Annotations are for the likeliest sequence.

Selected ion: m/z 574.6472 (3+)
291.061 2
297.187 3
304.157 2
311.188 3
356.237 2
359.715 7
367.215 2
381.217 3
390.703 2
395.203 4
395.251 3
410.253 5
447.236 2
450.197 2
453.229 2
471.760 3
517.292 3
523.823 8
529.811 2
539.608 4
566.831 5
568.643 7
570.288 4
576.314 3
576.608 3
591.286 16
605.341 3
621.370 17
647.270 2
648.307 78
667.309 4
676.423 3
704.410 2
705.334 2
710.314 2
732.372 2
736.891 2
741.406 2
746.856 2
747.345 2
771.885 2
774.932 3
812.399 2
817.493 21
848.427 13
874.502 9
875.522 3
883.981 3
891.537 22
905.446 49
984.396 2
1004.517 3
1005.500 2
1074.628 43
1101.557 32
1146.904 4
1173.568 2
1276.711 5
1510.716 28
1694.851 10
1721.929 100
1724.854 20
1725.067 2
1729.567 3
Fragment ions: 311.188 (b6++) | 359.715 (b7++) | 395.203 (b4) | 447.236 (y4) | 453.229 (y9++) | 568.643 (p-H2O+++) | 591.286 (y6) | 621.370 (b6) | 648.307 (y7) | 817.493 (b8) | 848.427 (y8) | 874.502 (b9) | 905.446 (y9) | 1004.517 (y10) | 1074.628 (b10) | 1101.557 (y11) | 1721.929 (p)
First choice: GTHVIIPVGK(lac)GGSGGWK
Estimated confidence: 90%
Formula: C78H124N22O22
Precursor error: -3.6 ppm
Intensity explained: 67%
Backbone bonds with an ion: 8 of 16
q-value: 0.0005
Protein match: Protein-glutamine gamma-glutamyltransferase K (Tgm1, Q9JLF6)
Protein positions: 177-193

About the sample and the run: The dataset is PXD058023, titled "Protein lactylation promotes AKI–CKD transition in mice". Species sampled: Mus musculus. Proteolytic enzyme: trypsin. Instrument of acquisition: timsTOF Pro. Fragment peaks have been charge-reduced to 1+ wherever their charge could be determined.